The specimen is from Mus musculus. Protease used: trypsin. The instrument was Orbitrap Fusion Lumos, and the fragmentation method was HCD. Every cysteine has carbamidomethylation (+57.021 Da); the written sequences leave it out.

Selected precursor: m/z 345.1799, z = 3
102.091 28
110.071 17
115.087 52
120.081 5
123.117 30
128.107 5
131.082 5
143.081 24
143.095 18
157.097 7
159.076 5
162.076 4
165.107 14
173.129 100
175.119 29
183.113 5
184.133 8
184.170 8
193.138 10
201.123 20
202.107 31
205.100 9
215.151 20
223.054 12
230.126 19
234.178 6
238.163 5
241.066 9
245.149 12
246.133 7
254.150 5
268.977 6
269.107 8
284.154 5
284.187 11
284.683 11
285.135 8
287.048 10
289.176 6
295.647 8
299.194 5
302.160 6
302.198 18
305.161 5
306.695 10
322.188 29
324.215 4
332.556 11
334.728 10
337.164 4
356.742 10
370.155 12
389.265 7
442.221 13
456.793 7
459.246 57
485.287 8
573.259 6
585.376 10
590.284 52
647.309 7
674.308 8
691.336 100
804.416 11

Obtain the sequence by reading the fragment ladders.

The 3+ precursor ion, m/z 345.1799, has neutral mass 1032.518 Da.

y ladder, read from the C-terminal end, beginning with water plus a proton (19.018):
y1 175.119: +156.101 = R
y2 322.188: +147.069 = F
y3 459.246: +137.058 = H
y4 590.284: +131.038 = M
y5 691.336: +101.052 = T
y6 804.416: +113.080 = L/I
The gap from the last y ion to the whole peptide (MH+) is 229.11, which corresponds to possibly Q + T (order not shown)

Partial sequence: [gap 229.11]LTMHFR. Any L could be I.

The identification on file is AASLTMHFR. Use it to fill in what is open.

Gap 229.11 -> AAS (229.106)
Whole peptide: calculated 1032.517 Da, measured 1032.518.

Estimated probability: 0.99
Fragment annotation: Imm-H = 110.071; a2+ = 115.087; Imm-F = 120.081; internal-AS-CO = 131.082; b2+ = 143.081; internal-AS = 159.076; internal-SL-CO = 173.129; y1+ = 175.119; internal-SL-H2O = 183.113; internal-SL = 201.123; y3++ = 230.126; internal-MH = 269.107; internal-HF = 285.135; y4++ = 295.647; y2-NH3+ = 305.161; y2+ = 322.188; y5-H2O++ = 337.164; internal-TMH = 370.155; y3-NH3+ = 442.221; y3+ = 459.246; y4-NH3+ = 573.259; y4+ = 590.284; y5-NH3+ = 674.308; y5+ = 691.336; y6+ = 804.416